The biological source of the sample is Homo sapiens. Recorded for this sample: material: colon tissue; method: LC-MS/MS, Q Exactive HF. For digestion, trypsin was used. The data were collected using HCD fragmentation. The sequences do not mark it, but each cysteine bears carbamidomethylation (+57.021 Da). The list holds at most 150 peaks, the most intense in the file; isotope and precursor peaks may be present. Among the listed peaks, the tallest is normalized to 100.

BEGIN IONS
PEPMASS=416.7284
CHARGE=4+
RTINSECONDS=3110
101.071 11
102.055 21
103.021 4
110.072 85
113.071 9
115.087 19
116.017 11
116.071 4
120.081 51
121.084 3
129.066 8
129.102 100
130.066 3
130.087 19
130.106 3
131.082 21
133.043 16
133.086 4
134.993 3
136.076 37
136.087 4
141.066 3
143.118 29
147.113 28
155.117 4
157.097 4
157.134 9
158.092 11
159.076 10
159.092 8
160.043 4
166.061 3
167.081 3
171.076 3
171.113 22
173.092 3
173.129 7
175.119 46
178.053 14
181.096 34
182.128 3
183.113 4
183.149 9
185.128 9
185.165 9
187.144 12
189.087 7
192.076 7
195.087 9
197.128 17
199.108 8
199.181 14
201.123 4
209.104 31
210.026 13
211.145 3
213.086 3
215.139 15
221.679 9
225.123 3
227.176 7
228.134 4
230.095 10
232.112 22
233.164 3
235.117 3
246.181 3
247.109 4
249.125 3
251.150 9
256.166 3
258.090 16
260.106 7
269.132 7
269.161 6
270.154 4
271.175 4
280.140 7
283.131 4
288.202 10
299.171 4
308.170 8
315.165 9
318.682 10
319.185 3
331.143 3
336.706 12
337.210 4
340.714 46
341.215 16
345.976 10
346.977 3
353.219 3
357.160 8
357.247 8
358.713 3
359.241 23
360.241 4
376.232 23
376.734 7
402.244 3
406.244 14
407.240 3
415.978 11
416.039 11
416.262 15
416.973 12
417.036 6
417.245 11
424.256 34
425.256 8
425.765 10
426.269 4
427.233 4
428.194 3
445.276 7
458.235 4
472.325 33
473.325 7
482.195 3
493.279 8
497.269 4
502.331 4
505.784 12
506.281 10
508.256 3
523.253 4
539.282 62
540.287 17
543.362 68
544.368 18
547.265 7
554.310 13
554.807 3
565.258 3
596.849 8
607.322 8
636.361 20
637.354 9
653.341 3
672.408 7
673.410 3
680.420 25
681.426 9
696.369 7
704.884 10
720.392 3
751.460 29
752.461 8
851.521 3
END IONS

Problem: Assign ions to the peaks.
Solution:
m/z 102.055: a1
m/z 110.072: imm H
m/z 133.043: imm C(cam)
m/z 158.092: y1-NH3
m/z 175.119: y1
m/z 215.139: a2
m/z 225.123: b2-H2O
m/z 256.166: internal ALA
m/z 271.175: y2-NH3
m/z 280.140: internal AHA
m/z 288.202: y2
m/z 308.170: internal VAH
m/z 315.165: internal KAD
m/z 331.143: internal CVA
m/z 340.714: y6(2+)
m/z 341.215: y6(2+) iso1
m/z 353.219: b3-H2O
m/z 357.160: internal PCV
m/z 359.241: y3
m/z 360.241: y3 iso1
m/z 376.232: y7(2+)
m/z 376.734: y7(2+) iso1
m/z 424.256: b4-H2O
m/z 425.256: b4-H2O iso1
m/z 425.765: y8(2+)
m/z 426.269: y8(2+) iso1
m/z 428.194: internal PCVA
m/z 472.325: y4
m/z 473.325: y4 iso1
m/z 497.269: b14(3+)
m/z 505.784: y9(2+)
m/z 506.281: y9(2+) iso1
m/z 539.282: b5-H2O
m/z 540.287: b5-H2O iso1
m/z 543.362: y5
m/z 544.368: y5 iso1
m/z 554.310: y10(2+)
m/z 554.807: y10(2+) iso1
m/z 565.258: internal PCVAH
m/z 653.341: b12(2+)
m/z 680.420: y6
m/z 681.426: y6 iso1
m/z 751.460: y7
m/z 752.461: y7 iso1

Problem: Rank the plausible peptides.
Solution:
1. ELKADPCVAHALALR (99%)

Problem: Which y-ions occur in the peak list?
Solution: y1, y2, y3, y4, y5, y6, y7, y8, y9 and y10.